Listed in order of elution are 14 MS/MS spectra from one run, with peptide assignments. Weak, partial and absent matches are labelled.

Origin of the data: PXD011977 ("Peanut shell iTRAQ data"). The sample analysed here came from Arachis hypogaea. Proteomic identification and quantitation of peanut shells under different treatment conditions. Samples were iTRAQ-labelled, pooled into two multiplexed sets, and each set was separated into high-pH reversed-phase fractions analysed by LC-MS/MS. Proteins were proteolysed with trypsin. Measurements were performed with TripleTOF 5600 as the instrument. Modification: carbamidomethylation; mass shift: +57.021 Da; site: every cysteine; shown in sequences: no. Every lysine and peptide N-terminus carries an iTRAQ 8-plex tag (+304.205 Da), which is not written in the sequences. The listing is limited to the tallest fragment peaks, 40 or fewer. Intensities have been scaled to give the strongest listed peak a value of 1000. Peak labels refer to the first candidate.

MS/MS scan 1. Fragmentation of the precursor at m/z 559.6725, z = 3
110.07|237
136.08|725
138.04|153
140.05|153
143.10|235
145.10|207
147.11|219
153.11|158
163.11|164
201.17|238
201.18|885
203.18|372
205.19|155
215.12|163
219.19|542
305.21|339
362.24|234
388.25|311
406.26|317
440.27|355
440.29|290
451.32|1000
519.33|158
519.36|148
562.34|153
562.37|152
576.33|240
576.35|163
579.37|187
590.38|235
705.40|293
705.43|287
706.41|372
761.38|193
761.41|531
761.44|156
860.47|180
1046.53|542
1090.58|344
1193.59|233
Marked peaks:
y1	451.32
b1	362.24
b3	576.33
b5	761.41
b6	860.47
Rank 1: GVDANVLVGPK
Match confidence: secure
Precursor error: -7.5 ppm
Bonds covered: 5 of 10
Residues the ladder does not order: V2-D3, A4-N5, L7-P10

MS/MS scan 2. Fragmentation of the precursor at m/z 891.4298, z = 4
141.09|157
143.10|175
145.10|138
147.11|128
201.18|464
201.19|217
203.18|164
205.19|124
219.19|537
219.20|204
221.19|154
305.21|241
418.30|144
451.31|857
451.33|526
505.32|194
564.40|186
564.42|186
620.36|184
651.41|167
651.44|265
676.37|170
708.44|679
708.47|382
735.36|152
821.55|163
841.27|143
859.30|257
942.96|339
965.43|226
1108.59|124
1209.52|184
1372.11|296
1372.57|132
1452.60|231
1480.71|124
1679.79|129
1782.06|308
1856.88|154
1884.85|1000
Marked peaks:
y1	451.31
y2	564.40
y3	651.44
y4	708.44
y5	821.55
b2	505.32
b3	620.36
b6	965.43
b8	1209.52
b10	1452.60
b11++	942.96
Rank 1: SIDDDDEDNEKPTNGEEDDLGSLK
Match confidence: probable
Precursor error: -8.7 ppm
Bonds covered: 11 of 23
Protein: Formamidopyrimidine-DNA glycosylase catalytic domain-containing protein (Ahy_A07g037403, A0A445CIM6)
Position in protein: 299-322
Residues the ladder does not order: S1-I2, E7-D8, N9-E10, P12-D19

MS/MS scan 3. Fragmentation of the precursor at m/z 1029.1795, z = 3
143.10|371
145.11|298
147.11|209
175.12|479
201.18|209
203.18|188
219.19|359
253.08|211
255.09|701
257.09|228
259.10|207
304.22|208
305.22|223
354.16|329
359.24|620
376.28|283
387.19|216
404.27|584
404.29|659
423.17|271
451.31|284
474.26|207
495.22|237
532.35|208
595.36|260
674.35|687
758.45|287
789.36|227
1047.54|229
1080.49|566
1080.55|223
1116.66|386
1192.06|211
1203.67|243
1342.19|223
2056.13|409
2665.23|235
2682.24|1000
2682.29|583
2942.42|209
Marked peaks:
y3	359.24
y4	474.26
y6	674.35
y9	1080.49
y23	2682.24
b1	404.29
y23-NH3	2665.23
a1	376.28
Rank 1: VPPRPPGYAFVEFEDYQDAEDAIR
Match confidence: uncertain

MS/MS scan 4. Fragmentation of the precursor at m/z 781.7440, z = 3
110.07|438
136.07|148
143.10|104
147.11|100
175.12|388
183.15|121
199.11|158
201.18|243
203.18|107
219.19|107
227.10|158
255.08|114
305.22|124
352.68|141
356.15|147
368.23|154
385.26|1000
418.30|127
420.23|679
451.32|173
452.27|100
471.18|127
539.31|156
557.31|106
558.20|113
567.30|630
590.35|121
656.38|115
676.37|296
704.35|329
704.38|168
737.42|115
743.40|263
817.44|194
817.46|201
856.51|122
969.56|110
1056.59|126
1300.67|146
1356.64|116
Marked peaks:
y1	175.12
y3	385.26
y5	557.31
y6	656.38
y7	743.40
y9	969.56
y10	1056.59
y12	1300.67
b1	420.23
b2	567.30
b3	704.38
b3++	352.68
b4	817.46
y3-NH3	368.23
b9-H2O	1356.64
a2	539.31
a3	676.37
internal-PEEDS	558.20
immonium H	110.07
Rank 1: DFHLPEEDSLLSVGDPLR
Match confidence: secure
Precursor error: +1.7 ppm
Bonds covered: 12 of 17
Residues the ladder does not order: P5-E6, E7-D8, G14-D15, P16-L17

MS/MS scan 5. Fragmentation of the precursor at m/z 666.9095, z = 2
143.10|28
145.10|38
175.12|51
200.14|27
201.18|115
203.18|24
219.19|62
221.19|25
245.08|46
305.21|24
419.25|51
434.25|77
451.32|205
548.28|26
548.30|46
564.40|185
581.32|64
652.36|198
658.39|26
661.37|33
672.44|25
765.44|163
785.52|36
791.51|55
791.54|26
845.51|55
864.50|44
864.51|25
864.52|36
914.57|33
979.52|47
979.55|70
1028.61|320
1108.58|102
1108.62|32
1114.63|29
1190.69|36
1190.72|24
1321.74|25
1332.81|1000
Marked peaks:
y1	175.12
y6	672.44
y7	785.52
y8	914.57
b1	419.25
b2	548.30
b3	661.37
b5	845.51
parent-NH3++	658.39
parent	1332.81
Rank 1: NEILALLSR
Match confidence: probable
Precursor error: -2.6 ppm
Bonds covered: 5 of 8
Residues the ladder does not order: L4-A5, L6-S8

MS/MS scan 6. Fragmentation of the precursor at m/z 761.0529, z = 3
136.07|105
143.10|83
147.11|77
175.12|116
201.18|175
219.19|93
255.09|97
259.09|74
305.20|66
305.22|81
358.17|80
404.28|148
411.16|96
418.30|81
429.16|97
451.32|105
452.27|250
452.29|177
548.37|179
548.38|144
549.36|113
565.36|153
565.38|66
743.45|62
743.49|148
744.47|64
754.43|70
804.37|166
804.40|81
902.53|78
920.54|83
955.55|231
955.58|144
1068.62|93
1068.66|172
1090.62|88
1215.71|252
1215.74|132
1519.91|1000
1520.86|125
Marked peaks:
y1	175.12
y7	804.37
b1	418.30
b5	902.53
b6-H2O	955.58
Rank 1: LEIELAEVEM(ox)PGLMACR
Match confidence: uncertain
Alternatives: LEIELAEVEMPGLM(ox)ACR (outside chance)

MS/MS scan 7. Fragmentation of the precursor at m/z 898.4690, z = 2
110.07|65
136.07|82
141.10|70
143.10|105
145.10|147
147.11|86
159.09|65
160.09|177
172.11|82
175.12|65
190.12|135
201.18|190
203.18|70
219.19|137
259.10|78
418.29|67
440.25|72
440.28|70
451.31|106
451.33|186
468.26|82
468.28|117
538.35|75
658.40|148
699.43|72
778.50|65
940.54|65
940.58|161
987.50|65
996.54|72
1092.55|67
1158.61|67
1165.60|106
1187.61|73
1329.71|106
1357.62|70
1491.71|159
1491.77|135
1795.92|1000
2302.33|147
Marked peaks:
y5	658.40
y10	1165.60
b1	468.28
a1	440.28
parent	1795.92
immonium Y	136.07
immonium W	159.09
Rank 1: YYSTGFDLIWAR
Match confidence: probable
Precursor error: -0.7 ppm
Bonds covered: 3 of 11
Protein: Delta(3)-Delta(2)-enoyl-CoA isomerase (Ahy_B10g101006, A0A444WY93)
Position in protein: 59-70
Residues the ladder does not order: S3-D7, L8-R12

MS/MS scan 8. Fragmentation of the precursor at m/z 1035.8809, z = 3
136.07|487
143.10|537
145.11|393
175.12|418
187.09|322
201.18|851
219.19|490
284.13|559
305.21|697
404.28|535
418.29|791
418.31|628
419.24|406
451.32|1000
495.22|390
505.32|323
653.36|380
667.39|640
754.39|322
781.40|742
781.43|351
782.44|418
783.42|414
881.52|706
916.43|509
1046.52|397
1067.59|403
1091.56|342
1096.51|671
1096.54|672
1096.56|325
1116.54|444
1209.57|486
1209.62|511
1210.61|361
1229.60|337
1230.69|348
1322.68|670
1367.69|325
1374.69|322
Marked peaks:
y1	451.32
y3	667.39
y5	881.52
y8	1230.69
b1	418.29
b2	505.32
b7	1096.51
b8	1209.62
b9	1322.68
internal-PGE	284.13
intact tag	305.21
Rank 1: ISMSEEDLLNGPGEVYSVTLSEK
Match confidence: probable
Precursor error: +5.1 ppm
Bonds covered: 9 of 22
Residues the ladder does not order: M3-D7, N10-V15, Y16-V18, T19-L20, S21-E22

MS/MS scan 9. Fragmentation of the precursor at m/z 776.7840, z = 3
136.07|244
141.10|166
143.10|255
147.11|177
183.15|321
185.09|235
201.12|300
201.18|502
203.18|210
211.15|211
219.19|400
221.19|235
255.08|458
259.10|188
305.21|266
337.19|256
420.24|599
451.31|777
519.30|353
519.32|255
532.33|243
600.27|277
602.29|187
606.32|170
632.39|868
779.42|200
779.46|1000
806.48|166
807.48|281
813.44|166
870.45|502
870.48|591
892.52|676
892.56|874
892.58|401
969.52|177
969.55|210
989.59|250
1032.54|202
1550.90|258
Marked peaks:
y1	451.31
y4	813.44
y5	870.48
y6	969.52
b1	420.24
b2	519.32
b3	632.39
b4	779.46
b5	892.56
b6	989.59
intact tag	305.21
Rank 1: DVIFLPISGLVGTNM(ox)K
Match confidence: secure
Precursor error: -3.5 ppm
Bonds covered: 10 of 15
Residues the ladder does not order: I7-L10, T13-M15

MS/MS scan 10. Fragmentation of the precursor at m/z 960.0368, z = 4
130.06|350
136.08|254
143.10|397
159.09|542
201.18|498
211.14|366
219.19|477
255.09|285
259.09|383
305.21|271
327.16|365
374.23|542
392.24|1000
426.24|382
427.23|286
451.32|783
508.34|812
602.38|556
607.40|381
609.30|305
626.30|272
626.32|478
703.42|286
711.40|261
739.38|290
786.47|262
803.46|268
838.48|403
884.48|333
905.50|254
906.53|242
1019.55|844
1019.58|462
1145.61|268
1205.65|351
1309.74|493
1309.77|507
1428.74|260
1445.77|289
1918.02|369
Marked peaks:
y1	451.32
y2	508.34
y3	607.40
y9	1309.74
b1	392.24
b3	602.38
b4	703.42
b7	1019.58
b8	1205.65
b5-H2O	786.47
internal-PTQ	327.16
internal-PLTN	426.24
immonium Y	136.08
immonium W	159.09
intact tag	305.21
Rank 1: SPITTTNWSATLPLTNEAIVIPTQVNYVGK
Match confidence: probable
Precursor error: -0.1 ppm
Bonds covered: 9 of 29
Residues the ladder does not order: P2-I3, T5-N7, S9-I21, P22-Y27

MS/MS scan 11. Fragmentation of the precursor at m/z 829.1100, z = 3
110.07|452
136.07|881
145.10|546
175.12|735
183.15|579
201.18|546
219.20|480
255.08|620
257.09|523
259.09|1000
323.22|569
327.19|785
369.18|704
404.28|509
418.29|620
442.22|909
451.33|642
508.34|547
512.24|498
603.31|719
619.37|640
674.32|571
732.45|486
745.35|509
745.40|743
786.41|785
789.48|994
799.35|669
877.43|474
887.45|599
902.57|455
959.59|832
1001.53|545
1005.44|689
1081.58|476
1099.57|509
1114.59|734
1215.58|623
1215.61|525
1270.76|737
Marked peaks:
y1	175.12
y5	603.31
y9	1005.44
y11	1215.61
y17++	877.43
b4	619.37
b5	732.45
b6	789.48
b7	902.57
b8	959.59
b11	1270.76
internal-GPVD	369.18
Rank 1: SGLGLGLGPVDPLEMAAGAWNR
Match confidence: probable
Precursor error: -0.8 ppm
Bonds covered: 9 of 21
Residues the ladder does not order: S1-G4, P9-D11, P12-L13, E14-A17, G18-N21

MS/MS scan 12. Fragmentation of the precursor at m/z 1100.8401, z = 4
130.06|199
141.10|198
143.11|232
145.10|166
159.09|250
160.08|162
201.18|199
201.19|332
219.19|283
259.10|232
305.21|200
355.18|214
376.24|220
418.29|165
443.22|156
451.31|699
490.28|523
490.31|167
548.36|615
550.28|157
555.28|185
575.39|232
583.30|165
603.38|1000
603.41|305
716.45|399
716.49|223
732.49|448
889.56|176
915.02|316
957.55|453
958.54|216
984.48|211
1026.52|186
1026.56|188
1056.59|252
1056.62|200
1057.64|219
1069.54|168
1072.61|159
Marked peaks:
y1	451.31
y4	732.49
y14++	915.02
y15++	958.54
b1	376.24
b3	603.38
b6	957.55
b7	1056.62
a3	575.39
internal-PPAFH	550.28
intact tag	305.21
Rank 1: ANIPWAVEQNSTTLEWLVQSPPAFHTFGELPAIK
Match confidence: uncertain

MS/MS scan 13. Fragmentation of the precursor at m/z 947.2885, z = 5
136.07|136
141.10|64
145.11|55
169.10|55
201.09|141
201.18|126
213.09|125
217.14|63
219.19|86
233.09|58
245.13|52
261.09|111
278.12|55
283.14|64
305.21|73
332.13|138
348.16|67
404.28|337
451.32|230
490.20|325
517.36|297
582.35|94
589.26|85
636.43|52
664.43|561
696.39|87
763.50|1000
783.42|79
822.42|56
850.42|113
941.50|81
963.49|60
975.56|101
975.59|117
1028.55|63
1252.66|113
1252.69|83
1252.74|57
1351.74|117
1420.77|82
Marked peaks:
y1	451.32
y2	582.35
y3	696.39
y4	783.42
y6	941.50
y7	1028.55
b1	404.28
b2	517.36
b3	664.43
b4	763.50
b6	975.59
b8	1252.69
b9	1351.74
b10-H2O	1420.77
a3	636.43
internal-PA-CO	141.10
internal-PA	169.10
internal-AE	201.09
internal-PD	213.09
internal-ML-CO	217.14
internal-EM-CO	233.09
internal-ML	245.13
internal-EM	261.09
internal-AEM	332.13
internal-PDYNV	589.26
immonium Y	136.07
intact tag	305.21
Rank 1: VIFVPDYNVSVAEMLIPASELSQHISTAGMEASGTSNMK
Match confidence: probable
Precursor error: +0.0 ppm
Bonds covered: 13 of 38
Residues the ladder does not order: P5-D6, Y7-N8, S10-A32, G34-T35

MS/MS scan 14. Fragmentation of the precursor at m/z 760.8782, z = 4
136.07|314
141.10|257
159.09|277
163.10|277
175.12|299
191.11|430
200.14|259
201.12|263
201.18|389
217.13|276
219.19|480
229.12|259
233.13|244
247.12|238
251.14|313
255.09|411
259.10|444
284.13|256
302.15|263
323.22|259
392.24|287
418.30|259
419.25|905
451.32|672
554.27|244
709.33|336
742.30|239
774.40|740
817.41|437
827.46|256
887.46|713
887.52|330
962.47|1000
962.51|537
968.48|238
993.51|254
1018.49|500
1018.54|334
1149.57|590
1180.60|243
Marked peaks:
y1	175.12
y6	709.33
y9	962.47
b1	392.24
b6	1018.49
b7	1149.57
immonium W	159.09
Rank 1: SWPDLDMLPFGWLTDPGVNEGPHR
Match confidence: probable
Precursor error: -0.6 ppm
Bonds covered: 6 of 23
Protein: Alpha-galactosidase (Ahy_B10g101837, A0A444X0K5)
Position in protein: 306-329
Residues the ladder does not order: W2-D6, L8-D15, P16-V18, N19-H23